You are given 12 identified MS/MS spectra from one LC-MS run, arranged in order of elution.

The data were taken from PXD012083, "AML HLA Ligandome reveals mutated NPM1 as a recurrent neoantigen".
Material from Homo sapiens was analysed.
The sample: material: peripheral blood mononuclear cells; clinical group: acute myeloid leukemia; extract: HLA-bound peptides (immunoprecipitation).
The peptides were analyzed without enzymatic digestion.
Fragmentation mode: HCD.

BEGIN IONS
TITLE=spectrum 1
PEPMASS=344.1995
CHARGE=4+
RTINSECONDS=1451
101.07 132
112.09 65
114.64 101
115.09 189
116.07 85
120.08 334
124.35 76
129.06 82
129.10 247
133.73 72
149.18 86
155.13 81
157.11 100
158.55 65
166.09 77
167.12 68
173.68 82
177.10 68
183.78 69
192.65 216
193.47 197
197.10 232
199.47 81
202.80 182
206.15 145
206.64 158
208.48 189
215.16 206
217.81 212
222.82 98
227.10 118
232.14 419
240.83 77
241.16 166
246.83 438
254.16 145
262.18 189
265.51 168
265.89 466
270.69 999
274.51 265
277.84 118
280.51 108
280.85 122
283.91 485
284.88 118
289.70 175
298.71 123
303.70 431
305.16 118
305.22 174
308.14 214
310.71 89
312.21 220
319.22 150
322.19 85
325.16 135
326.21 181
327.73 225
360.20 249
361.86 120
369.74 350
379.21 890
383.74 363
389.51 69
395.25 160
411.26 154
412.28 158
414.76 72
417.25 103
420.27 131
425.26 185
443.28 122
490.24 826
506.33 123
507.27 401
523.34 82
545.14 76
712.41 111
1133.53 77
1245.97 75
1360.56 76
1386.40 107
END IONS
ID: RRVKPETQGRF, 99%
Backbone bonds with an ion: 9 of 10
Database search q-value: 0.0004
Fragment ions:
| m/z | ion |
|---|---|
| 166.09 | y1 |
| 322.19 | y2 |
| 379.21 | y3 |
| 507.27 | y4 |
| 157.11 | b2²⁺ |
| 412.28 | b3 |
| 206.64 | b3²⁺ |
| 270.69 | b4²⁺ |
| 319.22 | b5²⁺ |
| 383.74 | b6²⁺ |
| 305.16 | y2-NH3 |
| 490.24 | y4-NH3 |
| 395.25 | b3-NH3 |
| 523.34 | b4-NH3 |
| 262.18 | b4-NH3²⁺ |
| 310.71 | b5-NH3²⁺ |
| 425.26 | b7-H2O²⁺ |
| 101.07 | imm Q |
| 112.09 | imm R-NH3 |
| 120.08 | imm F |

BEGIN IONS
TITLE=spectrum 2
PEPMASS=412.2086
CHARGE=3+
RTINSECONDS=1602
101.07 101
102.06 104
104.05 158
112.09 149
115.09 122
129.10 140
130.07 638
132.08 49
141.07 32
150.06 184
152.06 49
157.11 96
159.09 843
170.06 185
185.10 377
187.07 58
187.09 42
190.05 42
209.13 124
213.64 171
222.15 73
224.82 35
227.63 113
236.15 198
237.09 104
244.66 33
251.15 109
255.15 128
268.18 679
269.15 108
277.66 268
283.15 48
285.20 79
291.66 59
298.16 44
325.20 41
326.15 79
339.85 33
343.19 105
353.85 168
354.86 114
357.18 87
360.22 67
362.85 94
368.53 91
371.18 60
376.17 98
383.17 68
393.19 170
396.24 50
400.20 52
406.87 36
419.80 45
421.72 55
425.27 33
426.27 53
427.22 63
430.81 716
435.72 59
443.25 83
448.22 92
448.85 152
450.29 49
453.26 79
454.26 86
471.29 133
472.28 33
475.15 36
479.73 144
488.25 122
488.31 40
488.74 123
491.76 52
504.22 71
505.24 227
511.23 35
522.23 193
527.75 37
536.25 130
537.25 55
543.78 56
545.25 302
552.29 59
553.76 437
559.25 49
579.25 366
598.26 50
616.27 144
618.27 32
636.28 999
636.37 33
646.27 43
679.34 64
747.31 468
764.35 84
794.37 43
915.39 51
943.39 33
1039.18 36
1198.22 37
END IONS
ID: KRWQGGERSM, 99%
Backbone bonds with an ion: 9 of 9
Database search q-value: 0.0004
Fragment ions:
| m/z | ion |
|---|---|
| 150.06 | y1 |
| 237.09 | y2 |
| 393.19 | y3 |
| 522.23 | y4 |
| 579.25 | y5 |
| 636.28 | y6 |
| 553.76 | y9²⁺ |
| 285.20 | b2 |
| 236.15 | b3²⁺ |
| 421.72 | b7²⁺ |
| 376.17 | y3-NH3 |
| 504.22 | y4-H2O |
| 618.27 | y6-H2O |
| 747.31 | y7-NH3 |
| 545.25 | y9-NH3²⁺ |
| 268.18 | b2-NH3 |
| 454.26 | b3-NH3 |
| 227.63 | b3-NH3²⁺ |
| 291.66 | b4-NH3²⁺ |
| 187.07 | int GE |
| 343.19 | int RW |
| 101.07 | imm Q |
| 102.06 | imm E |
| 104.05 | imm M |
| 112.09 | imm R-NH3 |
| 159.09 | imm W |

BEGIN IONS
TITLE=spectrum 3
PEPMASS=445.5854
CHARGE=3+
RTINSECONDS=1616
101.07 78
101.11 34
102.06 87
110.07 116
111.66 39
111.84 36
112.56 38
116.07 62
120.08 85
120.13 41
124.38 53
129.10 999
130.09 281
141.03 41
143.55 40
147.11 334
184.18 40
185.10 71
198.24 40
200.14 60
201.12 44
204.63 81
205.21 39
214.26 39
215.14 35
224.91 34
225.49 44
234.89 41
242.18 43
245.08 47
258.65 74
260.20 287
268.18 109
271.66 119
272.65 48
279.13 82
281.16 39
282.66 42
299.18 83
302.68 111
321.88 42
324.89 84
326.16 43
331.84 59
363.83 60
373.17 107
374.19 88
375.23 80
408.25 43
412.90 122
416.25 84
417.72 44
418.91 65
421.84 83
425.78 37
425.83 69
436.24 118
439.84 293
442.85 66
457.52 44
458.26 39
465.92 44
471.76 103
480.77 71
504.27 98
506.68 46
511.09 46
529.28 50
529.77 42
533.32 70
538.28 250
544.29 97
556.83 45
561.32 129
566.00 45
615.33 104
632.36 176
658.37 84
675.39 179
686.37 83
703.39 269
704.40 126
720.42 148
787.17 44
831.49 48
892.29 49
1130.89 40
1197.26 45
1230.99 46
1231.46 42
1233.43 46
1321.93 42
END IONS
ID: KRFEAAKEDLK, 99%
Backbone bonds with an ion: 7 of 10
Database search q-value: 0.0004
Fragment ions:
| m/z | ion |
|---|---|
| 147.11 | y1 |
| 260.20 | y2 |
| 375.23 | y3 |
| 504.27 | y4 |
| 561.32 | b4 |
| 281.16 | b4²⁺ |
| 632.36 | b5 |
| 703.39 | b6 |
| 831.49 | b7 |
| 416.25 | b7²⁺ |
| 480.77 | b8²⁺ |
| 538.28 | b9²⁺ |
| 129.10 | y1-H2O |
| 130.09 | y1-NH3 |
| 242.18 | y2-H2O |
| 268.18 | b2-NH3 |
| 544.29 | b4-NH3 |
| 272.65 | b4-NH3²⁺ |
| 615.33 | b5-NH3 |
| 686.37 | b6-NH3 |
| 471.76 | b8-H2O²⁺ |
| 529.28 | b9-H2O²⁺ |
| 529.77 | b9-NH3²⁺ |
| 101.11 | a1 |
| 533.32 | a4 |
| 373.17 | int KED |
| 102.06 | imm E |
| 120.08 | imm F |

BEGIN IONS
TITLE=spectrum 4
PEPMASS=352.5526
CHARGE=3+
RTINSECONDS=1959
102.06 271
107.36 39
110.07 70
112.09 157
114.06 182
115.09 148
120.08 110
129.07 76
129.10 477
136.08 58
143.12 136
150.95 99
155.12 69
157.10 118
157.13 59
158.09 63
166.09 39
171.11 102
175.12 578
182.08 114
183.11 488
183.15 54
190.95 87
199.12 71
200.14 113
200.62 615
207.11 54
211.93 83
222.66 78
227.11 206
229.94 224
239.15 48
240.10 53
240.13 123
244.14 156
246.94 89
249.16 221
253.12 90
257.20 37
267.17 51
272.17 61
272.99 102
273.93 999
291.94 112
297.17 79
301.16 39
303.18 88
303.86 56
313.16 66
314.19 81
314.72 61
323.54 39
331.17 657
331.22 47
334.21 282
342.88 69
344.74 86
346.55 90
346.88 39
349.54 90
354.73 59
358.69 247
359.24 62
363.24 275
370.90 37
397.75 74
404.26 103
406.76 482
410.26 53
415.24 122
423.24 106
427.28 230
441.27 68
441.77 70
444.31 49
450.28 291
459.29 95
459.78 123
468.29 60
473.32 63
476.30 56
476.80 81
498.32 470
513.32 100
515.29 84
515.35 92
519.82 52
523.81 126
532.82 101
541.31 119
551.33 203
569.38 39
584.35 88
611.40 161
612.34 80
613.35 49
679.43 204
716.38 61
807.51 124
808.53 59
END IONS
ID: SRSPLAIRR, 99%
Backbone bonds with an ion: 8 of 8
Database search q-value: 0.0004
Fragment ions:
| m/z | ion |
|---|---|
| 175.12 | y1 |
| 331.22 | y2 |
| 444.31 | y3 |
| 222.66 | y3²⁺ |
| 515.35 | y4 |
| 314.72 | y5²⁺ |
| 363.24 | y6²⁺ |
| 406.76 | y7²⁺ |
| 323.54 | y8³⁺ |
| 244.14 | b2 |
| 331.17 | b3 |
| 166.09 | b3²⁺ |
| 541.31 | b5 |
| 612.34 | b6 |
| 441.27 | b8²⁺ |
| 158.09 | y1-NH3 |
| 314.19 | y2-NH3 |
| 427.28 | y3-NH3 |
| 498.32 | y4-NH3 |
| 611.40 | y5-NH3 |
| 354.73 | y6-NH3²⁺ |
| 397.75 | y7-H2O²⁺ |
| 476.30 | y8-NH3²⁺ |
| 227.11 | b2-NH3 |
| 313.16 | b3-H2O |
| 303.18 | a3 |
| 513.32 | a5 |
| 584.35 | a6 |
| 346.55 | precursor-H2O³⁺ |
| 346.88 | precursor-NH3³⁺ |
| 112.09 | imm R-NH3 |

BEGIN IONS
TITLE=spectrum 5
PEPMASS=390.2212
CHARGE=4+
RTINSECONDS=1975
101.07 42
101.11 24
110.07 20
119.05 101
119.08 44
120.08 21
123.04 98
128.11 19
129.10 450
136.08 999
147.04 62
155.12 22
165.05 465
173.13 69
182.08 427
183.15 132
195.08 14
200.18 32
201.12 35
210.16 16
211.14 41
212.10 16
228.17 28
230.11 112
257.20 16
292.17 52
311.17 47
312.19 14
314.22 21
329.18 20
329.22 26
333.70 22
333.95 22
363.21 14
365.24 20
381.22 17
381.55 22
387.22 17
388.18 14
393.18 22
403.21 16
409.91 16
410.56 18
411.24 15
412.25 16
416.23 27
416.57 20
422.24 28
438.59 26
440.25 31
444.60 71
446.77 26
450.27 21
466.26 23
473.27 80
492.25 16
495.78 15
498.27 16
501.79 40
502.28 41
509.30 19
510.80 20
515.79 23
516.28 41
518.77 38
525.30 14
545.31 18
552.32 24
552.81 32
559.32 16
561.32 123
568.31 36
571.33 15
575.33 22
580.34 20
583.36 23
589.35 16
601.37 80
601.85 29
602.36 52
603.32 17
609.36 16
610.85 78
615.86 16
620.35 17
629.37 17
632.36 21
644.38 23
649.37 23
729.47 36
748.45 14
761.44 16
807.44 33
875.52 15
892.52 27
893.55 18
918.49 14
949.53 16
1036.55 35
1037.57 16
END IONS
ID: KVTQYKKGKDSLY, 99%
Backbone bonds with an ion: 6 of 12
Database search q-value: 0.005
Fragment ions:
| m/z | ion |
|---|---|
| 182.08 | y1 |
| 410.56 | y10³⁺ |
| 228.17 | b2 |
| 329.22 | b3 |
| 620.35 | b5 |
| 748.45 | b6 |
| 632.36 | b11²⁺ |
| 210.16 | b2-H2O |
| 211.14 | b2-NH3 |
| 312.19 | b3-NH3 |
| 440.25 | b4-NH3 |
| 603.32 | b5-NH3 |
| 580.34 | b10-NH3²⁺ |
| 101.11 | a1 |
| 200.18 | a2 |
| 311.17 | int VTQ-H2O |
| 314.22 | int KKG |
| 329.18 | int VTQ |
| 388.18 | int GKDS |
| 393.18 | int TQY |
| 492.25 | int VTQY |
| 101.07 | imm Q |
| 136.08 | imm Y |

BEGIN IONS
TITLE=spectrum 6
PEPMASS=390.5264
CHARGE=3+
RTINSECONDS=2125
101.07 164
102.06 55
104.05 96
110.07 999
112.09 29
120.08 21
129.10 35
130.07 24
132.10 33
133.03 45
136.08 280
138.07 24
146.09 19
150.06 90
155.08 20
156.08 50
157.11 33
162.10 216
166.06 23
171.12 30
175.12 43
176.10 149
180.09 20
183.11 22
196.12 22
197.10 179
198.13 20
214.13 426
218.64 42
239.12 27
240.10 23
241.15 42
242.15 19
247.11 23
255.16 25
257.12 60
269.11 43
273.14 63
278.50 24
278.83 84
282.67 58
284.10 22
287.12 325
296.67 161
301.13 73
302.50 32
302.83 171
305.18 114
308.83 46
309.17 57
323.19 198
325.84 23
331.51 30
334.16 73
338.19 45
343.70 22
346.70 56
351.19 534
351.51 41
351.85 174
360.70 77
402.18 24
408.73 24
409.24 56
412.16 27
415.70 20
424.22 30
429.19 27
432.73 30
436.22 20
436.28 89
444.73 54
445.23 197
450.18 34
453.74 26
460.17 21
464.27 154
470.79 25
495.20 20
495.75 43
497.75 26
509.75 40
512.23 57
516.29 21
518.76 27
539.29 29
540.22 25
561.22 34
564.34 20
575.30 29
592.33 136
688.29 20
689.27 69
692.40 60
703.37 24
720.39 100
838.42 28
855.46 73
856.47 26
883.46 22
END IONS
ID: GRHIQQYHM, 99%
Backbone bonds with an ion: 7 of 8
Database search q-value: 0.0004
Fragment ions:
| m/z | ion |
|---|---|
| 150.06 | y1 |
| 287.12 | y2 |
| 450.18 | y3 |
| 214.13 | b2 |
| 351.19 | b3 |
| 176.10 | b3²⁺ |
| 464.27 | b4 |
| 592.33 | b5 |
| 296.67 | b5²⁺ |
| 720.39 | b6 |
| 360.70 | b6²⁺ |
| 883.46 | b7 |
| 269.11 | y2-H2O |
| 561.22 | y4-NH3 |
| 689.27 | y5-NH3 |
| 196.12 | b2-H2O |
| 197.10 | b2-NH3 |
| 334.16 | b3-NH3 |
| 575.30 | b5-NH3 |
| 703.37 | b6-NH3 |
| 323.19 | a3 |
| 436.28 | a4 |
| 564.34 | a5 |
| 692.40 | a6 |
| 855.46 | a7 |
| 242.15 | int IQ |
| 257.12 | int QQ |
| 273.14 | int YH-CO |
| 301.13 | int YH |
| 429.19 | int QYH |
| 101.07 | imm Q |
| 104.05 | imm M |
| 110.07 | imm H |
| 112.09 | imm R-NH3 |
| 136.08 | imm Y |

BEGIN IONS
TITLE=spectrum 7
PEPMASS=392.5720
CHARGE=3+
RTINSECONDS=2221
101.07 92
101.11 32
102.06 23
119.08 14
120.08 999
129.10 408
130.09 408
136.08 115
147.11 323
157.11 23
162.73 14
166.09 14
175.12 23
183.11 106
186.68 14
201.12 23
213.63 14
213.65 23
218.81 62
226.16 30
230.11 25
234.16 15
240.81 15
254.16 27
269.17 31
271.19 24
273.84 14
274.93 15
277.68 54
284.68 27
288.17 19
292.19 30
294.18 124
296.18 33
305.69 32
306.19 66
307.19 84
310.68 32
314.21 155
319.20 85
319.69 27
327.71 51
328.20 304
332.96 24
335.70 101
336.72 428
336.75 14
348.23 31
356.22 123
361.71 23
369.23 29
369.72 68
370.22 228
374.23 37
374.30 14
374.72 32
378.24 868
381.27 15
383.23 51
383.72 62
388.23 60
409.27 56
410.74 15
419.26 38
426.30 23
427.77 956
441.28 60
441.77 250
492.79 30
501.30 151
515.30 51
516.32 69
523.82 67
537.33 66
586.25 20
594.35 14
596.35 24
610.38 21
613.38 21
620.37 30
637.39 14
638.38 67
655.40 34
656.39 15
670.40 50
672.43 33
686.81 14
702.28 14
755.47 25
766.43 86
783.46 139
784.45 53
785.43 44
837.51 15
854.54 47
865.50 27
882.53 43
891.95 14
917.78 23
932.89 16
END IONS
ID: RRLQTQVFK, 99%
Backbone bonds with an ion: 7 of 8
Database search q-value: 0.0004
Fragment ions:
| m/z | ion |
|---|---|
| 147.11 | y1 |
| 294.18 | y2 |
| 157.11 | b2²⁺ |
| 426.30 | b3 |
| 213.65 | b3²⁺ |
| 277.68 | b4²⁺ |
| 655.40 | b5 |
| 328.20 | b5²⁺ |
| 783.46 | b6 |
| 882.53 | b7 |
| 441.77 | b7²⁺ |
| 515.30 | b8²⁺ |
| 129.10 | y1-H2O |
| 130.09 | y1-NH3 |
| 501.30 | y8-H2O²⁺ |
| 296.18 | b2-NH3 |
| 409.27 | b3-NH3 |
| 537.33 | b4-NH3 |
| 269.17 | b4-NH3²⁺ |
| 637.39 | b5-H2O |
| 638.38 | b5-NH3 |
| 319.20 | b5-H2O²⁺ |
| 319.69 | b5-NH3²⁺ |
| 766.43 | b6-NH3 |
| 383.23 | b6-H2O²⁺ |
| 383.72 | b6-NH3²⁺ |
| 865.50 | b7-NH3 |
| 854.54 | a7 |
| 101.07 | imm Q |
| 101.11 | imm K |
| 120.08 | imm F |

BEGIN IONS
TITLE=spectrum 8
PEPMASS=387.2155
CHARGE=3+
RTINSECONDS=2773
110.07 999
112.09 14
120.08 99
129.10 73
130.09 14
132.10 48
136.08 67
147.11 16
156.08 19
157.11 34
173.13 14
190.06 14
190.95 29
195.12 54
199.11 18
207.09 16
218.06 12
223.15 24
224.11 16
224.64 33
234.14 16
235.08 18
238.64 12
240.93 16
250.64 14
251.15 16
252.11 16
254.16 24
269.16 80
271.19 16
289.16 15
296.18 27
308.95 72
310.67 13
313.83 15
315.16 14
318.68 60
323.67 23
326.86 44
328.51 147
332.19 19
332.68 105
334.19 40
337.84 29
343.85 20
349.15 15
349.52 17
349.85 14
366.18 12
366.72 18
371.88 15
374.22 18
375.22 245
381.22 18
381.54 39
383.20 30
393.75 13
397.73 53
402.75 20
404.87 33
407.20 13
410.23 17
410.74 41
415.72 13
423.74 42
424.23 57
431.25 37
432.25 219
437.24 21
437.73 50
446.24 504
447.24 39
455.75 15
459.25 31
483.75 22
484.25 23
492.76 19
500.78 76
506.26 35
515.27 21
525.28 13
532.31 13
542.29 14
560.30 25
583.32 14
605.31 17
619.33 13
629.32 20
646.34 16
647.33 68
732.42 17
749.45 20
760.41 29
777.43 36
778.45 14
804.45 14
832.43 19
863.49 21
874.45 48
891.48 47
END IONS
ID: RRYTSLNHL, 99%
Backbone bonds with an ion: 7 of 8
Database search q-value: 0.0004
Fragment ions:
| m/z | ion |
|---|---|
| 132.10 | y1 |
| 269.16 | y2 |
| 383.20 | y3 |
| 583.32 | y5 |
| 157.11 | b2²⁺ |
| 238.64 | b3²⁺ |
| 289.16 | b4²⁺ |
| 332.68 | b5²⁺ |
| 777.43 | b6 |
| 891.48 | b7 |
| 446.24 | b7²⁺ |
| 251.15 | y2-H2O |
| 366.18 | y3-NH3 |
| 296.18 | b2-NH3 |
| 459.25 | b3-NH3 |
| 560.30 | b4-NH3 |
| 646.34 | b5-H2O |
| 647.33 | b5-NH3 |
| 323.67 | b5-H2O²⁺ |
| 760.41 | b6-NH3 |
| 874.45 | b7-NH3 |
| 437.24 | b7-H2O²⁺ |
| 437.73 | b7-NH3²⁺ |
| 506.26 | b8-NH3²⁺ |
| 749.45 | a6 |
| 381.54 | precursor-NH3³⁺ |
| 224.11 | int NH-CO |
| 252.11 | int NH |
| 315.16 | int SLN |
| 110.07 | imm H |
| 112.09 | imm R-NH3 |
| 136.08 | imm Y |

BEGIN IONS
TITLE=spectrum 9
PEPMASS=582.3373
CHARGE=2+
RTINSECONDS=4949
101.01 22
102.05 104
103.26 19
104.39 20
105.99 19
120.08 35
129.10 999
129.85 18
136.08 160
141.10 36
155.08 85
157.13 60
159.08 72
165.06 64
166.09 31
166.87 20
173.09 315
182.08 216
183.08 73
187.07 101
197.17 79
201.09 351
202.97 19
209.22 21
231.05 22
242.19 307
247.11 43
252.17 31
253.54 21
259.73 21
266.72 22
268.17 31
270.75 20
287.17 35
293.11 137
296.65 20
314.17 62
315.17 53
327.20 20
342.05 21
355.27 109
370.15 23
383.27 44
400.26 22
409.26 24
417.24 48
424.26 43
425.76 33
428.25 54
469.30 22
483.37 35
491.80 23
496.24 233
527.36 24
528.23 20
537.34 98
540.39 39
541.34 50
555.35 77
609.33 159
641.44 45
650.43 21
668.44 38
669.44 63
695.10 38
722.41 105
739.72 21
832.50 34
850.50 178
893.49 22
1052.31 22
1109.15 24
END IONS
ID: EAIKILKGEY, 99%
Backbone bonds with an ion: 6 of 9
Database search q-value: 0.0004
Fragment ions:
| m/z | ion |
|---|---|
| 182.08 | y1 |
| 496.24 | y4 |
| 609.33 | y5 |
| 722.41 | y6 |
| 850.50 | y7 |
| 425.76 | y7²⁺ |
| 201.09 | b2 |
| 314.17 | b3 |
| 555.35 | b5 |
| 668.44 | b6 |
| 491.80 | b9²⁺ |
| 293.11 | y2-H2O |
| 296.65 | y5-NH3²⁺ |
| 832.50 | y7-H2O |
| 417.24 | y7-NH3²⁺ |
| 183.08 | b2-H2O |
| 424.26 | b4-H2O |
| 537.34 | b5-H2O |
| 102.05 | a1 |
| 173.09 | a2 |
| 527.36 | a5 |
| 159.08 | int GE-CO |
| 187.07 | int GE |
| 242.19 | int IK |
| 315.17 | int KGE |
| 355.27 | int IKI |
| 428.25 | int LKGE |
| 136.08 | imm Y |

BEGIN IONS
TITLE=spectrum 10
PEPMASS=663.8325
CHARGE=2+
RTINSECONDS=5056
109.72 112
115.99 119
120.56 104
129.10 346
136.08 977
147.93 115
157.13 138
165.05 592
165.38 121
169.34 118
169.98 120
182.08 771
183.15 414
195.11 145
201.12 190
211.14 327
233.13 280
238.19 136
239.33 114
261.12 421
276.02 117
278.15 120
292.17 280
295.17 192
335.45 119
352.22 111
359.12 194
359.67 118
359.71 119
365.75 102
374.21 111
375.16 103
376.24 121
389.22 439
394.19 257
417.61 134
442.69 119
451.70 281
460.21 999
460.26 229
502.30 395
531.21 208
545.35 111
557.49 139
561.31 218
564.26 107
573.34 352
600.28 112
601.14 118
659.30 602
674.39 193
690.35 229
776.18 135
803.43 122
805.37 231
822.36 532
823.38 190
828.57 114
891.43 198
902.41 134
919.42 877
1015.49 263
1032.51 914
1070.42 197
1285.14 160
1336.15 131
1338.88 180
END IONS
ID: LPYKATENDIY, 99%
Backbone bonds with an ion: 8 of 10
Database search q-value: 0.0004
Fragment ions:
| m/z | ion |
|---|---|
| 182.08 | y1 |
| 295.17 | y2 |
| 211.14 | b2 |
| 374.21 | b3 |
| 502.30 | b4 |
| 573.34 | b5 |
| 674.39 | b6 |
| 803.43 | b7 |
| 1032.51 | b9 |
| 1015.49 | b9-NH3 |
| 183.15 | a2 |
| 545.35 | a5 |
| 359.12 | int END |
| 389.22 | int PYK |
| 561.31 | int PYKAT |
| 690.35 | int PYKATE |
| 136.08 | imm Y |

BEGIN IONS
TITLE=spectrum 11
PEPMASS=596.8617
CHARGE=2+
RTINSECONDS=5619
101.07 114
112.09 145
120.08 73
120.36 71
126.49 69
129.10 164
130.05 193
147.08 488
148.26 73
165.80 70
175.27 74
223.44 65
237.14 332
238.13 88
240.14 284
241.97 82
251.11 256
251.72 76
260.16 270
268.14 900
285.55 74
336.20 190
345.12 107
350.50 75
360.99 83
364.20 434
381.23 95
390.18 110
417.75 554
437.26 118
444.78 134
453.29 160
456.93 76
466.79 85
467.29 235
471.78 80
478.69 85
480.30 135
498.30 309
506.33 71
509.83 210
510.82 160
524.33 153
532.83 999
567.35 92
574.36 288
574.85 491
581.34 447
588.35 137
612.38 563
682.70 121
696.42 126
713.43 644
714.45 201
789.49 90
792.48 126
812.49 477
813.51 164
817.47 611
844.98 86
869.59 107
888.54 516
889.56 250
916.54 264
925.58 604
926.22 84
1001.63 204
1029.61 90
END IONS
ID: (-17.03)-QRLVTPRVLQ, 99%
Backbone bonds with an ion: 7 of 9
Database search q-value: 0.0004
Fragment ions:
| m/z | ion |
|---|---|
| 147.08 | y1 |
| 260.16 | y2 |
| 612.38 | y5 |
| 713.43 | y6 |
| 812.49 | y7 |
| 925.58 | y8 |
| 268.14 | b2 |
| 381.23 | b3 |
| 480.30 | b4 |
| 581.34 | b5 |
| 417.75 | b7²⁺ |
| 467.29 | b8²⁺ |
| 130.05 | y1-NH3 |
| 498.30 | y4-NH3 |
| 532.83 | y9-NH3²⁺ |
| 251.11 | b2-NH3 |
| 364.20 | b3-NH3 |
| 817.47 | b7-NH3 |
| 916.54 | b8-NH3 |
| 1029.61 | b9-NH3 |
| 240.14 | a2 |
| 588.35 | precursor-NH3²⁺ |
| 101.07 | imm Q |
| 112.09 | imm R-NH3 |

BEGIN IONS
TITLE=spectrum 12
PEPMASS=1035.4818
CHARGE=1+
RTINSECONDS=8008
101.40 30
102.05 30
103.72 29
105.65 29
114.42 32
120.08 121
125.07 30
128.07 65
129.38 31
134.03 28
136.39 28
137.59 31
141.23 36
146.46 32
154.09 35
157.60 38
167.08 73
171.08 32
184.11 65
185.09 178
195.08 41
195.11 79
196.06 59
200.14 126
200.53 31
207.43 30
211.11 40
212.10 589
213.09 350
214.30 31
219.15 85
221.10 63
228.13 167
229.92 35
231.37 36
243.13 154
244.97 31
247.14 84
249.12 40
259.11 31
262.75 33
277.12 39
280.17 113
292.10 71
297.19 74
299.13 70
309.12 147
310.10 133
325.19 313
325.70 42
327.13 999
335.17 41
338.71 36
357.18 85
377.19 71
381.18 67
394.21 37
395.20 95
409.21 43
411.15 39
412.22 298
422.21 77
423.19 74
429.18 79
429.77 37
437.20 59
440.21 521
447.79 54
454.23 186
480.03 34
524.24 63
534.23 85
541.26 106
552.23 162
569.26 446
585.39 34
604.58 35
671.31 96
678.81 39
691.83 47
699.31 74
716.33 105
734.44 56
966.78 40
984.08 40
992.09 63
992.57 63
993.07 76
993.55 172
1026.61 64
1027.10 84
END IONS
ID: DPNLEFVAM, 99%
Backbone bonds with an ion: 6 of 8
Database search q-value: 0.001
Fragment ions:
| m/z | ion |
|---|---|
| 221.10 | y2 |
| 213.09 | b2 |
| 327.13 | b3 |
| 440.21 | b4 |
| 569.26 | b5 |
| 716.33 | b6 |
| 422.21 | b4-H2O |
| 423.19 | b4-NH3 |
| 552.23 | b5-NH3 |
| 185.09 | a2 |
| 299.13 | a3 |
| 412.22 | a4 |
| 541.26 | a5 |
| 325.19 | int PNL |
| 357.18 | int NLE |
| 454.23 | int PNLE |
| 102.05 | imm E |
| 120.08 | imm F |